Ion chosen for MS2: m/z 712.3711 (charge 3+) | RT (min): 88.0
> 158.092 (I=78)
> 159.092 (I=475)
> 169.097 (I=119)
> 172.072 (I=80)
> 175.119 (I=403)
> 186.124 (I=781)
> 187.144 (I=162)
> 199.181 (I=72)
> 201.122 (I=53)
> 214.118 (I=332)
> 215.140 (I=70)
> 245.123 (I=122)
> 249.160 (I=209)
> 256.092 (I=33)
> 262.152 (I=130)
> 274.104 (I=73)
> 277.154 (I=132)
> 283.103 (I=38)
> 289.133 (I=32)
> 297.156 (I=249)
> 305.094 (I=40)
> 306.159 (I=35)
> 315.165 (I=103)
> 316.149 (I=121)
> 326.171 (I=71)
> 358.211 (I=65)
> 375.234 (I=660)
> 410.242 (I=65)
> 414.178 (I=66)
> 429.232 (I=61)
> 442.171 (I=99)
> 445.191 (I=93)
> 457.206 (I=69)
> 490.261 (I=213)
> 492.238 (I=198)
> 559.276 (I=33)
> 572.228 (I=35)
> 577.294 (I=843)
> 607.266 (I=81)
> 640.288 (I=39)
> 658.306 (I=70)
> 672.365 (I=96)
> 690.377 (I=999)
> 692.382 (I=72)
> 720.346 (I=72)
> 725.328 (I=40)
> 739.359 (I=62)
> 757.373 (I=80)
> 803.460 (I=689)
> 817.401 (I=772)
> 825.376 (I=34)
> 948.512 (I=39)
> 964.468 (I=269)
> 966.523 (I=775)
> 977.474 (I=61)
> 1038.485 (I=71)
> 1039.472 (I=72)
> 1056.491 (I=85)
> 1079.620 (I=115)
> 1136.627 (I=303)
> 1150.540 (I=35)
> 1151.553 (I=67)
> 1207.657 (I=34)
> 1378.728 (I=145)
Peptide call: no confident match
Neutral mass: 2134.091 Da

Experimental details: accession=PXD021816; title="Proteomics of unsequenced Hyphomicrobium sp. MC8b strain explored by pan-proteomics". Origin (species): Hyphomicrobium sp. MC8b. Sample conditions: strain: MC8b; material: cells; medium: mineral minimal medium; time: exponential phase; genome: PRJEB40967. Enzymatic digestion was performed using trypsin. MS used: Q Exactive HF.